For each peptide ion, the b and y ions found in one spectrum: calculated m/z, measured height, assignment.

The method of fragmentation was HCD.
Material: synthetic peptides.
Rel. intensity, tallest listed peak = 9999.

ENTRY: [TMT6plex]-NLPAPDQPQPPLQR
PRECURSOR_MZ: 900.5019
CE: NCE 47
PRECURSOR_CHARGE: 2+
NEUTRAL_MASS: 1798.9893
mass	RA	Annotation
175.119	1300	y1+
303.178	300	y2+
344.213	9999	b1+
457.297	2199	b2+
513.314	300	y4+
554.350	400	b3+
610.367	1100	y5+
625.387	700	b4+
835.478	400	y7+
837.467	200	b6+
963.537	400	y8+

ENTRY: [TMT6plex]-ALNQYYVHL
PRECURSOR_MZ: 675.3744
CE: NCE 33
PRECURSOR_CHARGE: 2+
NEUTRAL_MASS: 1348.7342
mass	RA	Annotation
269.161	9999	y2+
301.207	500	b1+
368.229	1100	y3+
414.291	500	b2+
528.334	600	b3+
531.293	300	y4+
609.827	1500	b8++
656.393	2800	b4+
819.456	3000	b5+
982.520	3701	b6+
1081.588	3501	b7+

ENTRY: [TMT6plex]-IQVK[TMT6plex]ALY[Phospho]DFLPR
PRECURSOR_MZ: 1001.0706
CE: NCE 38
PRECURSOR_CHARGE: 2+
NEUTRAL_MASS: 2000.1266
mass	RA	Annotation
175.119	1400	y1+
272.172	6498	y2+
343.254	2900	b1+
385.256	1100	y3+
471.313	2800	b2+
532.324	9999	y4+
556.384	400	b6++
570.381	1300	b3+
647.351	500	y5+
677.899	300	b7++
716.384	400	y9++
735.412	2800	b8++
765.918	600	y10++
808.946	2099	b9++
829.947	200	y11++
865.488	1999	b10++
890.381	600	y6+
914.015	300	b11++
927.639	1899	b4+
998.676	1100	b5+
1003.465	600	y7+
1074.502	1300	y8+
1111.760	700	b6+
1354.790	100	b7+
1431.760	300	y9+
1469.817	1100	b8+
1530.828	200	y10+
1616.885	200	b9+
1729.969	300	b10+

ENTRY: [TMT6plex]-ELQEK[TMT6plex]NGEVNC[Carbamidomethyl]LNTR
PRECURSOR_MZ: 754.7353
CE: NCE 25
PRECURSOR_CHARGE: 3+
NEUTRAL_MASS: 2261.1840
mass	RA	Annotation
175.119	4499	y1+
276.167	1500	y2+
359.213	3999	b1+
472.297	3000	b2+
543.832	4499	b5++
600.355	2500	b3+
600.853	6000	b6++
629.364	2500	b7++
663.324	2500	y5+
693.885	9999	b8++
729.398	6000	b4+
743.419	7001	b9++
767.404	8500	y11++
777.367	2500	y6+
800.441	3999	b10++
831.925	1500	y12++
876.436	2500	y7+
880.456	3999	b11++
895.954	3000	y13++
936.998	3501	b12++
952.497	5497	y14++
994.020	3000	b13++
1044.543	3501	b14++
1062.500	1999	y9+
1176.543	2500	y10+

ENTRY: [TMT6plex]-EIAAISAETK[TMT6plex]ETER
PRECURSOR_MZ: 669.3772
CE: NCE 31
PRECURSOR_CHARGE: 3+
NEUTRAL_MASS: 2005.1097
mass	RA	Annotation
175.119	9999	y1+
304.162	476	y2+
359.213	6191	b1+
405.209	3808	y3+
446.258	476	y5++
472.297	3571	b2+
496.782	6904	y6++
534.252	714	y4+
543.334	3571	b3+
561.304	952	y7++
596.822	952	y8++
614.371	7616	b4+
640.338	2380	y9++
696.880	1666	y10++
727.455	3571	b5+
732.399	2142	y11++
736.940	2619	b10++
767.917	4760	y12++
801.461	5239	b11++
814.487	1428	b6+
824.459	5952	y13++
851.985	1428	b12++
885.524	714	b7+
891.510	476	y5+
916.506	9999	b13++
992.557	1190	y6+
1014.567	2380	b8+
1115.615	238	b9+
1121.600	476	y7+
1192.637	714	y8+
1279.669	1666	y9+
1392.753	476	y10+
1463.790	238	y11+
1534.827	238	y12+

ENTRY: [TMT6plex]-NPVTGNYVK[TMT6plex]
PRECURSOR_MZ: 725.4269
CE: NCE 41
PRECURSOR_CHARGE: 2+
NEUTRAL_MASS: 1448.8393
mass	RA	Annotation
344.213	9999	b1+
376.276	5600	y1+
441.266	2600	b2+
475.344	2500	y2+
540.334	2199	b3+
638.407	1600	y3+
641.382	900	b4+
698.403	600	b5+
752.450	700	y4+
809.472	1700	y5+
812.446	1500	b6+
910.520	1999	y6+
975.510	700	b7+
1009.588	300	y7+
1074.578	300	b8+
1106.641	1700	y8+

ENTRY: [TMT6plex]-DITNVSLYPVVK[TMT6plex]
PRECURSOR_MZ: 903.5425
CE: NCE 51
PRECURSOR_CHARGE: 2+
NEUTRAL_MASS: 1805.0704
mass	RA	Annotation
345.197	9999	b1+
376.276	1700	y1+
458.281	2500	b2+
475.344	900	y2+
559.329	1999	b3+
574.413	200	y3+
671.465	400	y4+
673.372	3601	b4+
772.440	900	b5+
859.472	600	b6+

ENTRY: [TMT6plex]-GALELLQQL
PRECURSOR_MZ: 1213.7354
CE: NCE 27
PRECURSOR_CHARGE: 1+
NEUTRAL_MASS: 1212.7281
mass	RA	Annotation
260.160	100	y2+
287.192	300	b1+
358.229	900	b2+
388.219	300	y3+
471.313	1700	b3+
501.303	100	y4+
600.355	5200	b4+
614.387	100	y5+
713.440	7797	b5+
826.524	9999	b6+
954.582	8398	b7+
1082.641	6498	b8+

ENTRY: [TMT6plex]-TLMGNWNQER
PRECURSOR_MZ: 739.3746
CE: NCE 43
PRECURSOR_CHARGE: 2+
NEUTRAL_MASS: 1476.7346
mass	RA	Annotation
175.119	9999	y1+
304.162	1800	y2+
331.218	9501	b1+
432.220	1200	y3+
444.302	6699	b2+
546.263	1200	y4+
574.269	500	y9++
575.342	3701	b3+
632.364	3401	b4+
732.342	1100	y5+
746.407	7402	b5+
846.385	500	y6+
903.407	1999	y7+
932.486	600	b6+
1034.447	1700	y8+
1046.529	600	b7+
1147.531	1500	y9+

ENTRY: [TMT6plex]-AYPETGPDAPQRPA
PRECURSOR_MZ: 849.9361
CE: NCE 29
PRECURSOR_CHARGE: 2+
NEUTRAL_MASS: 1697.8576
mass	RA	Annotation
187.108	333	y2+
301.207	3332	b1+
343.209	167	y3+
464.271	5834	b2+
568.320	1166	y5+
618.304	333	y12++
639.357	9999	y6+
690.366	1000	b4+
699.836	333	y13++
756.886	3000	b12++
791.414	833	b5+
805.412	333	b13++
848.435	500	b6+
851.437	333	y8+
908.458	666	y9+
1009.506	833	y10+
1060.515	5331	b8+
1131.552	1166	b9+
1235.601	4499	y12+
1398.665	833	y13+

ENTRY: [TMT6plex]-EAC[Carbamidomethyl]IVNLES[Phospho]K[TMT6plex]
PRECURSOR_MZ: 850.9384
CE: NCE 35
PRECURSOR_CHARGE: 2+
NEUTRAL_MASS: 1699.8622
mass	RA	Annotation
359.213	7699	b1+
376.276	4899	y1+
430.250	4499	b2+
590.281	9999	b3+
703.365	6401	b4+
916.476	5000	b6+
1029.560	2099	b7+
1158.603	1100	b8+

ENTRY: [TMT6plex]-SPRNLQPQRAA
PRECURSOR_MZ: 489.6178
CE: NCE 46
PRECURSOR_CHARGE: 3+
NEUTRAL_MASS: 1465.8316
mass	RA	Annotation
161.092	1000	y2+
285.682	2800	b3++
317.202	8398	b1+
342.703	2300	b4++
399.245	1600	b5++
445.252	1200	y4+
463.274	5000	b6++
542.305	9999	y5+
575.830	1400	b8++
670.363	1400	y6+
783.447	1400	y7+
797.483	600	b5+
897.490	1700	y8+
925.542	800	b6+

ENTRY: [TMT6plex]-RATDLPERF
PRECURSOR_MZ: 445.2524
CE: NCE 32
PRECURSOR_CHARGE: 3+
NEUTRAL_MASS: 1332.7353
mass	RA	Annotation
166.086	900	y1+
193.639	500	b1++
274.645	700	y4++
279.682	200	b3++
322.187	1100	y2+
337.195	9999	b4++
393.737	2500	b5++
442.264	500	b6++
451.230	600	y3+
506.785	2900	b7++
548.283	5400	y4+
661.367	4699	y5+
673.383	600	b4+
776.394	400	y6+
786.467	400	b5+
877.441	200	y7+
948.479	300	y8+